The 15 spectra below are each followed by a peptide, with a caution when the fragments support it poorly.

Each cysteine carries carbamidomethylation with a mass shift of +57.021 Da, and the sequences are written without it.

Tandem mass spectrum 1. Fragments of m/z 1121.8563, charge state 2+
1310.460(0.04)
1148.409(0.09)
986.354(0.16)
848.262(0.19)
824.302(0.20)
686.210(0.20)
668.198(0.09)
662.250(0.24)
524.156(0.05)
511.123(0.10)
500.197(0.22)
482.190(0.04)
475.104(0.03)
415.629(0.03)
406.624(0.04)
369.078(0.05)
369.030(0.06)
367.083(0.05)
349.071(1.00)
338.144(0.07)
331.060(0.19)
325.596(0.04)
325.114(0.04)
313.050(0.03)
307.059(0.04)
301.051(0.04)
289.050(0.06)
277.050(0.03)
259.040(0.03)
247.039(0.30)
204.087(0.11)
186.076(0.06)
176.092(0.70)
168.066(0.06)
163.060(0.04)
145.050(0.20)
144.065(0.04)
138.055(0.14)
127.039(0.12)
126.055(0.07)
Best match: none found

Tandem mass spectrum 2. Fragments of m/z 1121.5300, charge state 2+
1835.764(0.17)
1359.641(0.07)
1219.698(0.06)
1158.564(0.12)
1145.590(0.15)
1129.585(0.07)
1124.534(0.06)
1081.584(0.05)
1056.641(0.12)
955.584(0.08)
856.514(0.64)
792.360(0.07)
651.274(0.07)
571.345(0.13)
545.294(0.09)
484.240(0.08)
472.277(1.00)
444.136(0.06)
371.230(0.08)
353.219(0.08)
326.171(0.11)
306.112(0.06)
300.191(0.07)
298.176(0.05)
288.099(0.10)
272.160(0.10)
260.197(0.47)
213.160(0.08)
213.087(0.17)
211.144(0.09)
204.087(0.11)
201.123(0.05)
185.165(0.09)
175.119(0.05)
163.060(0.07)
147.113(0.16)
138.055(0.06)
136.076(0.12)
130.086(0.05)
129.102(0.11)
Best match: no peptide assigned

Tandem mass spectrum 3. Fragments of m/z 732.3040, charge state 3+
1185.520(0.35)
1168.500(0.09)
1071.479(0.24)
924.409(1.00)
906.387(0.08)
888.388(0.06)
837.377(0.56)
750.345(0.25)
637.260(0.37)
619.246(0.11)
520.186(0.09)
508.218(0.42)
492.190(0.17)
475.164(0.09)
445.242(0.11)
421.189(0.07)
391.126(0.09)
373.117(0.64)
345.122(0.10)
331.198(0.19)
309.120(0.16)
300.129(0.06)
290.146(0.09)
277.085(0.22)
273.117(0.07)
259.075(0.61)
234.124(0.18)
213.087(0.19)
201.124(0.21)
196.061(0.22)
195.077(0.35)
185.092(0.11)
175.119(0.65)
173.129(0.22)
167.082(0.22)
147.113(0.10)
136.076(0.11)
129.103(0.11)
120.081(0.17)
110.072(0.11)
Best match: unassigned

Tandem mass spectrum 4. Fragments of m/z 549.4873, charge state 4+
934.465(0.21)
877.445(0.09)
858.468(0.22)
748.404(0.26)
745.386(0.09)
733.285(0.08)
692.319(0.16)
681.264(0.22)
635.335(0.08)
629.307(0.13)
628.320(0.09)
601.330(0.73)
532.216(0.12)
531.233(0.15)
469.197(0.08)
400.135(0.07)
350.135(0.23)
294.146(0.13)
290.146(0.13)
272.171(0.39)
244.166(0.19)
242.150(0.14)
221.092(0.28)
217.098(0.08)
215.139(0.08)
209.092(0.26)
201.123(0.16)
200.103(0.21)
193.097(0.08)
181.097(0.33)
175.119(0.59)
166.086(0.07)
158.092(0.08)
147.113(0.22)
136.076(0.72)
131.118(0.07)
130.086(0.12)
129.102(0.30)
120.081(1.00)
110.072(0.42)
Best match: EPFNLHM[+15.9949]CNVNMGGHFM[+15.9949]K [50%] or EPFNLHMCNVNM[+15.9949]GGHFM[+15.9949]K [40%]
Peak assignments (first sequence):
m/z 110.072: immonium H
m/z 120.081: immonium F
m/z 129.102: y(1)-18
m/z 130.086: y(1)-17
m/z 147.113: y(1)
m/z 209.092: b(2)-18
m/z 294.146: y(2)
m/z 469.197: y(8)^2
m/z 532.216: y(13)^3
m/z 628.320: y(6)-64
m/z 692.319: y(6)

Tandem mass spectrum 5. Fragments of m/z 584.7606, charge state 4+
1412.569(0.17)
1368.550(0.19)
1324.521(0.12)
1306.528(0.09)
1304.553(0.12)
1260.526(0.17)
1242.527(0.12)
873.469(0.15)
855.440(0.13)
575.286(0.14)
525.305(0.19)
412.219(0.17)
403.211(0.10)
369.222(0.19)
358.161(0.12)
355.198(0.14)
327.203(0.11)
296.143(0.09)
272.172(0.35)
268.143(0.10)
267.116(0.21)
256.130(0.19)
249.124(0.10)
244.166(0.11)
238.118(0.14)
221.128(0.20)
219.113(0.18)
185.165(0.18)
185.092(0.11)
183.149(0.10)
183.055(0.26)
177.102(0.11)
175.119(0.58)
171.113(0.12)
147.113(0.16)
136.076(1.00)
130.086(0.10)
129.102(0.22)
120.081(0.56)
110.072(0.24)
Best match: QVLSM[+15.9949]KADEACSM[+15.9949]LNDNSYK [50%]
Peak assignments:
m/z 129.102: y(1)-18
m/z 130.086: y(1)-17
m/z 136.076: immonium Y
m/z 147.113: y(1)
m/z 256.130: y(4)^2
m/z 575.286: b(5)

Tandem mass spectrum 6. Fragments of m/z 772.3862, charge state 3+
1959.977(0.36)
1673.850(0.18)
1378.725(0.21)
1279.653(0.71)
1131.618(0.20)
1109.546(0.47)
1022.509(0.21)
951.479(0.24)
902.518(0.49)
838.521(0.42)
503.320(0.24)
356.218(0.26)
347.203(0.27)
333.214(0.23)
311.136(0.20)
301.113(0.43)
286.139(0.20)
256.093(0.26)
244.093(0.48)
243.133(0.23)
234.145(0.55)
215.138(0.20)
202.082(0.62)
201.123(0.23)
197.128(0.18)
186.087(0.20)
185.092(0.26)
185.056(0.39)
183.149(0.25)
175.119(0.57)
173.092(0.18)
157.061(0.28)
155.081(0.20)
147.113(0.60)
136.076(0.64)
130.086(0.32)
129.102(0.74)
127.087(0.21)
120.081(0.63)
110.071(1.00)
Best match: not identified

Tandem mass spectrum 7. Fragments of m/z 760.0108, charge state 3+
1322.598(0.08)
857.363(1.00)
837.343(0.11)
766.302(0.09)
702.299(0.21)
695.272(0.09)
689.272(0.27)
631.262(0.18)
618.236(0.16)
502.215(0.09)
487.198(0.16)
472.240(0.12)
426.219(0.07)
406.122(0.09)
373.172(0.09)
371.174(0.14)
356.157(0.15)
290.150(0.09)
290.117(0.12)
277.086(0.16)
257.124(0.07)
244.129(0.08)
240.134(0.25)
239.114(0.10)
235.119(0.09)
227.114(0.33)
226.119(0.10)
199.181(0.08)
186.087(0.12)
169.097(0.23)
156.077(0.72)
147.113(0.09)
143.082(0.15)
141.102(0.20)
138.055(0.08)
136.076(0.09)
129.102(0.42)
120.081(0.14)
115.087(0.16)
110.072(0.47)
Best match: KNDYDADKAAGGNMQFYANGK [55%]
Peak assignments:
m/z 120.081: immonium F
m/z 129.102: y(1)-18
m/z 136.076: immonium Y
m/z 147.113: y(1)
m/z 226.119: b(2)-17

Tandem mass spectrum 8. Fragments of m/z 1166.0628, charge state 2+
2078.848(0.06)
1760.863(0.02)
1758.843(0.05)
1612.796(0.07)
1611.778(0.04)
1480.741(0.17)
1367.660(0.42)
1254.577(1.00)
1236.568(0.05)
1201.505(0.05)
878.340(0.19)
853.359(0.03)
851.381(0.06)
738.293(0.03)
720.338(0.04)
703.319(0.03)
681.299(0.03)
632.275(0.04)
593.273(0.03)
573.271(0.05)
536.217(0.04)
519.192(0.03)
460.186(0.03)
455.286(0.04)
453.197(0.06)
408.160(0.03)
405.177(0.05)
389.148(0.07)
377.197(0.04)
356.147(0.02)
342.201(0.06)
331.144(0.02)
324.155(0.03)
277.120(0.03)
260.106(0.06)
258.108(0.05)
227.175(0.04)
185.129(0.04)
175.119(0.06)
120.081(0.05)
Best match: LAMQEFMILPTGATSFSEAMR [90%]
Calculated mass: 2330.1109 Da | Precursor error: +0.1 ppm
Peak assignments:
m/z 120.081: immonium F
m/z 175.119: y(1)
m/z 185.129: b(2)
m/z 227.175: int IL
m/z 258.108: int QE
m/z 260.106: int MQ
m/z 277.120: int EF
m/z 331.144: int AMQ
m/z 377.197: y(3)
m/z 389.148: int MQE
m/z 405.177: int QEF
m/z 408.160: int EFM
m/z 460.186: int AMQE
m/z 536.217: int MQEF
m/z 573.271: b(5)
m/z 593.273: y(5)
m/z 703.319: b(6)-17
m/z 720.338: b(6)
m/z 851.381: b(7)
m/z 1236.568: y(12)-18
m/z 1254.577: y(12)
m/z 1367.660: y(13)
m/z 1480.741: y(14)
m/z 1611.778: y(15)
m/z 1758.843: y(16)

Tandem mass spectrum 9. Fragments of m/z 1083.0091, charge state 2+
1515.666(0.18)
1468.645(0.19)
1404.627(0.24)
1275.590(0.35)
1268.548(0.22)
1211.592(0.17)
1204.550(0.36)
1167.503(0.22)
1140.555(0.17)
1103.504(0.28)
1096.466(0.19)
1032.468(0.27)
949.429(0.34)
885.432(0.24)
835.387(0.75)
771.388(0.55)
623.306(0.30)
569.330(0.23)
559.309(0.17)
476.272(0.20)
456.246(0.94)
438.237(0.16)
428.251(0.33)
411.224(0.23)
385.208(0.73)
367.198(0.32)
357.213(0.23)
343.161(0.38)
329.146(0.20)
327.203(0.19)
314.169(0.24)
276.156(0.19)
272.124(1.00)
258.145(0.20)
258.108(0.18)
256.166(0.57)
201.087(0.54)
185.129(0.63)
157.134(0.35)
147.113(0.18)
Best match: ALAEAIQEATAM[+15.9949]NPDM[+15.9949]TVEK [99%]
Calculated mass: 2164.0028 Da | Precursor error: +0.4 ppm
Peak assignments:
m/z 147.113: y(1)
m/z 157.134: a(2)
m/z 185.129: b(2)
m/z 201.087: int AE
m/z 256.166: b(3)
m/z 258.108: int QE
m/z 258.145: y(2)-18
m/z 272.124: int AEA
m/z 276.156: y(2)
m/z 314.169: int LAE
m/z 329.146: int QEA
m/z 357.213: y(3)-18
m/z 367.198: b(4)-18
m/z 385.208: b(4)
m/z 428.251: a(5)
m/z 438.237: b(5)-18
m/z 456.246: b(5)
m/z 476.272: y(4)
m/z 559.309: y(5)-64
m/z 569.330: b(6)
m/z 623.306: y(5)
m/z 771.388: y(7)-64
m/z 835.387: y(7)
m/z 885.432: y(8)-64
m/z 949.429: y(8)
m/z 1032.468: y(9)-64
m/z 1096.466: y(9)
m/z 1103.504: y(10)-64
m/z 1167.503: y(10)
m/z 1204.550: y(11)-64
m/z 1268.548: y(11)
m/z 1275.590: y(12)-64
m/z 1404.627: y(13)-64

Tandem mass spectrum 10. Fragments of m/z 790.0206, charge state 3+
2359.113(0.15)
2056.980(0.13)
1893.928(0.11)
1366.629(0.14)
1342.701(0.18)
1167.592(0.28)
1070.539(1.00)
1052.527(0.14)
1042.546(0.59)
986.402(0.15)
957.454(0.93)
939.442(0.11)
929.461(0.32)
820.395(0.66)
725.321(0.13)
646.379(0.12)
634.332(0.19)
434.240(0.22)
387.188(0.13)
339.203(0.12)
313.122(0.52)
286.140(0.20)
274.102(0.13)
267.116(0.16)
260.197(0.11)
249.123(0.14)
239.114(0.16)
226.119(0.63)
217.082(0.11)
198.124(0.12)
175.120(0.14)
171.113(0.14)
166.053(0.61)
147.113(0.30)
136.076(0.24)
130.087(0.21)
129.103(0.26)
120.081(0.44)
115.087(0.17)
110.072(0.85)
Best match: RPAPPDADHLPPPGFNDNM[+15.9949]FM[+15.9949] [90%]
Calculated mass: 2367.0412 Da | Precursor error: -0.5 ppm | Species: Spodoptera frugiperda
Peak assignments:
m/z 110.072: immonium H
m/z 120.081: immonium F
m/z 166.053: y(1)
m/z 249.123: y(2)-64
m/z 313.122: y(2)
m/z 634.332: b(6)
m/z 820.395: b(8)
m/z 929.461: a(9)
m/z 939.442: b(9)-18
m/z 957.454: b(9)
m/z 1042.546: a(10)
m/z 1052.527: b(10)-18
m/z 1070.539: b(10)
m/z 1167.592: b(11)

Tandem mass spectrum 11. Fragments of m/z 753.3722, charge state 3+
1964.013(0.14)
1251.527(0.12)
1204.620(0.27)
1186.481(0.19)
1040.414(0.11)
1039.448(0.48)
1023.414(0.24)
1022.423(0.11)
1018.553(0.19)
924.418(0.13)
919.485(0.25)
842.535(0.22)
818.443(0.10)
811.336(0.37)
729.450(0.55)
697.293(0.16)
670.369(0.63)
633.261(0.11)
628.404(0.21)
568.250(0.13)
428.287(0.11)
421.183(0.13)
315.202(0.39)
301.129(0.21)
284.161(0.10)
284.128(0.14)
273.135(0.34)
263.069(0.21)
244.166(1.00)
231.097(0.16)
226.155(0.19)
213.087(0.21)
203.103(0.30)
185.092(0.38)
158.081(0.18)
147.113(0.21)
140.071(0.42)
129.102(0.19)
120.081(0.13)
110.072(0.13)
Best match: ETPGEHFENLDM[+15.9949]ITSLLAPK [90%]
Calculated mass: 2257.0936 Da | Precursor error: +0.5 ppm
Peak assignments:
m/z 110.072: immonium H
m/z 120.081: immonium F
m/z 129.102: y(1)-18
m/z 147.113: y(1)
m/z 203.103: a(2)
m/z 213.087: b(2)-18
m/z 226.155: y(2)-18
m/z 231.097: b(2)
m/z 244.166: y(2)
m/z 263.069: int DM[+15.9949]
m/z 315.202: y(3)
m/z 421.183: int PGEH
m/z 428.287: y(4)
m/z 568.250: int PGEHF
m/z 628.404: y(6)
m/z 633.261: b(6)-18
m/z 697.293: int PGEHFE
m/z 729.450: y(7)
m/z 842.535: y(8)
m/z 1023.414: b(9)-18
m/z 1251.527: b(11)-18
m/z 1964.013: y(18)-64

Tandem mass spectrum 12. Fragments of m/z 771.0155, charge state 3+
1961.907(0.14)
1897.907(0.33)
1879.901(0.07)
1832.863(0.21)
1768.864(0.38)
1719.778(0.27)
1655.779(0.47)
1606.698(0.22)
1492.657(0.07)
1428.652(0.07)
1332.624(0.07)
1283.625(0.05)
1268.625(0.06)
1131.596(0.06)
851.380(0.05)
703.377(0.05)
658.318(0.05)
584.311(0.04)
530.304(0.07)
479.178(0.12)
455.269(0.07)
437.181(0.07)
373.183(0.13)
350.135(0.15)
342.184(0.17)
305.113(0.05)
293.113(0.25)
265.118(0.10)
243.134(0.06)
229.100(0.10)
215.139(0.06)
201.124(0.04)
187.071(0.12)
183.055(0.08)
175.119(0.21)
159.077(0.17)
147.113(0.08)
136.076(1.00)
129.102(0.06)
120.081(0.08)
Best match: DAYEILNCPLRDELGDM[+15.9949]DR [99%]
Calculated mass: 2310.0256 Da | Precursor error: -0.4 ppm | Species: Spodoptera frugiperda
Peak assignments:
m/z 136.076: immonium Y
m/z 159.077: a(2)
m/z 175.119: y(1)
m/z 187.071: b(2)
m/z 215.139: int EI-28
m/z 243.134: int EI
m/z 265.118: int YE-28
m/z 293.113: int YE
m/z 350.135: b(3)
m/z 373.183: y(3)-64
m/z 437.181: y(3)
m/z 479.178: b(4)
m/z 658.318: y(6)-64
m/z 1268.625: y(11)-64
m/z 1332.624: y(11)
m/z 1428.652: y(12)-64
m/z 1492.657: y(12)
m/z 1606.698: y(13)
m/z 1655.779: y(14)-64
m/z 1719.778: y(14)
m/z 1768.864: y(15)-64
m/z 1832.863: y(15)
m/z 1897.907: y(16)-64
m/z 1961.907: y(16)

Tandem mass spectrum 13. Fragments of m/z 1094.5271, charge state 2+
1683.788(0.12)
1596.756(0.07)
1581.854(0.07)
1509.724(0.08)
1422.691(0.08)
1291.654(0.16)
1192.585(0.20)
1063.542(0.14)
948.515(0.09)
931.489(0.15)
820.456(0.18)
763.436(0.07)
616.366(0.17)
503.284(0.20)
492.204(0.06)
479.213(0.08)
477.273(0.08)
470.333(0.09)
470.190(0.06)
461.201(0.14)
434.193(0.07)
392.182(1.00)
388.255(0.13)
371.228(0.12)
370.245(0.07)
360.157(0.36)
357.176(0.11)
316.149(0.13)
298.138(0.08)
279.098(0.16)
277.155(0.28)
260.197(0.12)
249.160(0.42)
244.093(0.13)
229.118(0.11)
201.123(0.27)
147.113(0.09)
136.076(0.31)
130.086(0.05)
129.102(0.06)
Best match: LYDISSSMVEDQGFLDQLK [99%]
Calculated mass: 2187.0406 Da | Precursor error: -0.4 ppm
Peak assignments:
m/z 129.102: y(1)-18
m/z 130.086: y(1)-17
m/z 136.076: immonium Y
m/z 147.113: y(1)
m/z 201.123: int IS
m/z 229.118: int DI
m/z 244.093: int DQ
m/z 249.160: a(2)
m/z 260.197: y(2)
m/z 277.155: b(2)
m/z 279.098: int YD
m/z 298.138: int DIS-18
m/z 316.149: int DIS
m/z 357.176: int LDQ
m/z 360.157: int MVE
m/z 370.245: y(3)-18
m/z 371.228: y(3)-17
m/z 388.255: y(3)
m/z 392.182: b(3)
m/z 479.213: int YDIS
m/z 503.284: y(4)
m/z 616.366: y(5)
m/z 763.436: y(6)
m/z 820.456: y(7)
m/z 931.489: y(8)-17
m/z 948.515: y(8)
m/z 1063.542: y(9)
m/z 1192.585: y(10)
m/z 1291.654: y(11)
m/z 1422.691: y(12)
m/z 1509.724: y(13)
m/z 1596.756: y(14)
m/z 1683.788: y(15)

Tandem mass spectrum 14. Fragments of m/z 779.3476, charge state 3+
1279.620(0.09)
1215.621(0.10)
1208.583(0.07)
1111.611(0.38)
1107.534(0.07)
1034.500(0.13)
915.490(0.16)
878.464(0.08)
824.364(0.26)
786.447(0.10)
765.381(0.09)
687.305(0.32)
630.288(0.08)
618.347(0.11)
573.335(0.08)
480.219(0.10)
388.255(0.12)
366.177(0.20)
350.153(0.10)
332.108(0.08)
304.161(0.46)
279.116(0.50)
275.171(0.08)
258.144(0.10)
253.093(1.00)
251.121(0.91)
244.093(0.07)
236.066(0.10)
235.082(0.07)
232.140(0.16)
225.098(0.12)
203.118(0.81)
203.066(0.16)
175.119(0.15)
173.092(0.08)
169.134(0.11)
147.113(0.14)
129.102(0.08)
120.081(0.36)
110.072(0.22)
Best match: DHINMMGFAGNNPLHGPNDER [90%]
Calculated mass: 2335.0222 Da | Precursor error: -0.5 ppm
Peak assignments:
m/z 110.072: immonium H
m/z 120.081: immonium F
m/z 175.119: y(1)
m/z 225.098: a(2)
m/z 235.082: b(2)-18
m/z 253.093: b(2)
m/z 304.161: y(2)
m/z 366.177: b(3)
m/z 480.219: b(4)
m/z 630.288: y(5)
m/z 687.305: y(6)
m/z 824.364: y(7)
m/z 1034.500: y(9)

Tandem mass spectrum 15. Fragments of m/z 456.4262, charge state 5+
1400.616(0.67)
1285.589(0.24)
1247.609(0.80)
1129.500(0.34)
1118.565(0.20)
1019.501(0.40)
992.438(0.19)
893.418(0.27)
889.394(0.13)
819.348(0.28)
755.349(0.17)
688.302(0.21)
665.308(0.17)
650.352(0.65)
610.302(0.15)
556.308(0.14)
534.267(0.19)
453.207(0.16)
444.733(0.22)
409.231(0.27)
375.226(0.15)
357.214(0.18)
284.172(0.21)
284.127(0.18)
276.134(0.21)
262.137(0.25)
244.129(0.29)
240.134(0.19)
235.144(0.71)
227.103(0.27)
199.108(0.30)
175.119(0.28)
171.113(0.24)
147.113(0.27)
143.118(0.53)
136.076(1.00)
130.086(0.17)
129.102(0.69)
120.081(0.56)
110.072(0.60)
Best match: VPEKPADLHMVEIMEM[+15.9949]QHK [75%] or VPEKPADLHMVEIM[+15.9949]EMQHK [10%]
Species: Spodoptera frugiperda
Peak assignments (first sequence):
m/z 110.072: immonium H
m/z 129.102: y(1)-18
m/z 130.086: y(1)-17
m/z 147.113: y(1)
m/z 284.172: y(2)
m/z 688.302: y(5)
m/z 755.349: y(6)-64
m/z 819.348: y(6)
m/z 1118.565: b(10)

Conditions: The study covers Spodoptera frugiperda and Trichoplusia ni. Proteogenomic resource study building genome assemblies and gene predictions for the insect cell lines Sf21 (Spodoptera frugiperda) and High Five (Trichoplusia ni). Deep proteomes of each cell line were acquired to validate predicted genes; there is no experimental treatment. The digest was prepared with trypsin. Charge deconvolution was applied to those fragments whose charge was readable.